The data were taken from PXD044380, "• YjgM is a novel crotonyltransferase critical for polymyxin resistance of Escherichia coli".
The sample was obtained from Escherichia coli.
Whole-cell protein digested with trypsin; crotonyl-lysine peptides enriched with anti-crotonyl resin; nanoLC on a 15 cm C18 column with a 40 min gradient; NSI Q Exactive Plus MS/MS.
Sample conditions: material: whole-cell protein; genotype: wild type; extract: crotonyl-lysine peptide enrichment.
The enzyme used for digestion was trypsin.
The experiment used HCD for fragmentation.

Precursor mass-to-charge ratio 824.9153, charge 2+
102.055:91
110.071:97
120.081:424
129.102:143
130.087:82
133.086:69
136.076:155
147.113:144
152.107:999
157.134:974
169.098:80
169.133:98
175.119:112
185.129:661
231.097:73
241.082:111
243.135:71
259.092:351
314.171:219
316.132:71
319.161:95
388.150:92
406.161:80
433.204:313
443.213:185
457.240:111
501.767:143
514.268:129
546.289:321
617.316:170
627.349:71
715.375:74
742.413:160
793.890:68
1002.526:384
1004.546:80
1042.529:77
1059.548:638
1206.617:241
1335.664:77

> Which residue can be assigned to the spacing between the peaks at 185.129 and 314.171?
The peaks are 129.042 apart, matching glutamate (E) with residue mass 129.043.

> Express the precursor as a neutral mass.
1647.816 Da, where the mass equals 2 times (m/z − 1.00728).

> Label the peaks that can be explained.
* 102.055 = immonium E
* 120.081 = immonium F
* 129.102 = y1-H2O
* 130.087 = y1-NH3
* 136.076 = immonium Y
* 147.113 = y1
* 157.134 = a2
* 185.129 = b2
* 231.097 = int. EE-CO
* 241.082 = int. EE-H2O
* 243.135 = int. IE
* 259.092 = int. EE
* 314.171 = b3
* 319.161 = y3
* 388.150 = int. EEF-H2O
* 406.161 = int. EEF
* 433.204 = y4
* 443.213 = b4
* 501.767 = y8^2
* 514.268 = int. GPYK[Crotonyl]
* 546.289 = y5
* 742.413 = y6
* 1002.526 = y8
* 1042.529 = y9-NH3
* 1059.548 = y9
* 1206.617 = y10
* 1335.664 = y11

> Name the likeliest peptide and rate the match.
AIEEFGPYK[Crotonyl]INGDK [almost certain]

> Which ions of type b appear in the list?
b2, b3 and b4.

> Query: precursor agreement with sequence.
Computed m/z 824.9145, giving +1.0 ppm error.

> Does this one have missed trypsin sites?
Missed cleavages: none.

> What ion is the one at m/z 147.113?
m/z 147.113 is assigned as y1, that is, the last residue (K), charge 1+.